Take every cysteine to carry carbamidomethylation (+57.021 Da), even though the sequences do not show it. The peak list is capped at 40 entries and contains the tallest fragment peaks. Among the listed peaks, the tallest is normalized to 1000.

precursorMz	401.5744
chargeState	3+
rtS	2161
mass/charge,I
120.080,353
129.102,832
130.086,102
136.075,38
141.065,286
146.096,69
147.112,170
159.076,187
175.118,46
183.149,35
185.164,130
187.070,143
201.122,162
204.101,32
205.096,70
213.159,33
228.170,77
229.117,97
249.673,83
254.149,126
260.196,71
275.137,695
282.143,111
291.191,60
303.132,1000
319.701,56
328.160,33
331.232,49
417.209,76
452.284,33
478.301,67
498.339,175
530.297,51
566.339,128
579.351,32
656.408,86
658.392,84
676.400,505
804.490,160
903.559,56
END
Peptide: ADIVKPTFALK
Est. probability: 99%
Close rivals: none found
Precursor mass error: -4.7 ppm
Explained intensity: 49%
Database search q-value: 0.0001
Protein match: GPN-loop GTPase 1 (gop-2, P46577)
Position in protein: 202-212
Fragment matches:
| m/z | ion |
|---|---|
| 129.102 | y1-H2O |
| 676.400 | y6 |
| 120.080 | Imm-F |
| 159.076 | a2 |
| 147.112 | y1 |
| 804.490 | y7 |
| 187.070 | b2 |
| 566.339 | y10^2 |
| 282.143 | b3-H2O |
| 130.086 | y1-NH3 |
| 658.392 | y6-H2O |
| 417.209 | internal PTFA |
| 260.196 | y2 |
| 478.301 | y4 |
| 903.559 | y8 |
| 530.297 | internal PTFAL |
| 331.232 | y3 |
| 452.284 | y8^2 |
| 579.351 | y5 |

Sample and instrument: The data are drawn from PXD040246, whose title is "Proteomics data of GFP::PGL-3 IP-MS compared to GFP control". The sample under study is from Caenorhabditis elegans. Sample details: material: embryos; treatment: heat stress (26 °C); extract: GFP-Trap immunoprecipitation. Enzymatic digestion was performed using trypsin. MS instrument: Orbitrap Exploris 480 | fragmentation: HCD.